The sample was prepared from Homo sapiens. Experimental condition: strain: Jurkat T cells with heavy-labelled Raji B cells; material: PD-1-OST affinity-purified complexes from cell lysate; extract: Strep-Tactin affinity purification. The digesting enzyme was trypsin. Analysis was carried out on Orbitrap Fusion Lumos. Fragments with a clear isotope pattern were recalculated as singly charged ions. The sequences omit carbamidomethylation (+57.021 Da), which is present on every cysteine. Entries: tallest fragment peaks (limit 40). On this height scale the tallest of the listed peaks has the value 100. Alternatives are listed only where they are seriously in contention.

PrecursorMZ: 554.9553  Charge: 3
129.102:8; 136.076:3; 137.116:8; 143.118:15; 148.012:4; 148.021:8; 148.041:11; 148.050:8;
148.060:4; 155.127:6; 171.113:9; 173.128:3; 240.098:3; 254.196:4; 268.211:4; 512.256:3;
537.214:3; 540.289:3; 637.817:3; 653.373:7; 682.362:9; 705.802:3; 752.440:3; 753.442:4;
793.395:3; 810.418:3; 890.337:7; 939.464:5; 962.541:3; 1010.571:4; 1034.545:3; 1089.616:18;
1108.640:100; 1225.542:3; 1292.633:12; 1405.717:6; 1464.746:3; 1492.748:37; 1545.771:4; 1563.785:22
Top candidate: VASLEESEGNK[Label:13C(6)15N(2)]QDLK[Label:13C(6)15N(2)] (prob. 0.99)
PTMs: a heavy SILAC label on K11 and a heavy SILAC label on K15 | Intensity explained: 35% | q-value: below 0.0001 | Species: Homo sapiens | Residues whose order the peaks leave open: S7-D13
Assigned peaks:
- 155.127: y1
- 268.211: y2
- 1034.545: y9
- 1292.633: y11
- 1405.717: y12
- 1492.748: y13
- 1563.785: y14
- 171.113: b2
- 137.116: y1-H2O
- 637.817: y11-H2O²⁺
- 1545.771: y14-H2O
- 143.118: a2